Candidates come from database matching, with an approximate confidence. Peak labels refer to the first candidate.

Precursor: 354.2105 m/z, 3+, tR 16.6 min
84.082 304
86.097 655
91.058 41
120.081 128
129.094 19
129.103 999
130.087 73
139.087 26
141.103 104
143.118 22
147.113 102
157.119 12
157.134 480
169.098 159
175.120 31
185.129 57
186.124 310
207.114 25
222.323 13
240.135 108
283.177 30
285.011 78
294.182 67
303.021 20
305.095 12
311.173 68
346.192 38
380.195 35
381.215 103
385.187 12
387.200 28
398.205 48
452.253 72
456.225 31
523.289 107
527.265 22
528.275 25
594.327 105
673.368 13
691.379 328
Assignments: 147.113 [y1 +K], 294.182 [y2 +F], 381.215 [y3 +S], 452.253 [y4 +A], 523.289 [y5 +A], 594.327 [y6 +A], 691.379 [y7 +P], 346.192 [y7^2], 185.129 [b2 +AL], 129.103 [y1-H2O], 130.087 [y1-NH3], 673.368 [y7-H2O], 157.134 [a2], 141.103 [int(PA-CO)], 169.098 [int(PA)], 186.124 [int(GK)], 240.135 [int(PAA)], 283.177 [int(GKP)], 311.173 [int(PAAA)], 398.205 [int(PAAAS)], 84.082 [K-NH3 immonium], 86.097 [L/I immonium], 120.081 [F immonium]
Candidate peptides:
1. ALGKPAAASFK, high, 99%
Chemical formula: C49H81N13O13; Matched intensity: 91%; Bond coverage: 8 of 10; Taxon: Sordaria macrospora; Measured neutral mass: 1059.610 Da; Residues the ladder does not order: A1-L2, G3-K4

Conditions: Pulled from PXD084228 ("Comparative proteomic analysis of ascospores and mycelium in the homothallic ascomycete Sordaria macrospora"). The specimen is from Sordaria macrospora. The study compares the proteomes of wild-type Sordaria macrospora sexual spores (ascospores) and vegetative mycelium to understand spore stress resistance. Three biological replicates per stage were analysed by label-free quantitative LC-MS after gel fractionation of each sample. Sample details: genotype: wild type; medium: SWG medium. Cleaved with trypsin. Run on Q Exactive HF, fragmented with HCD.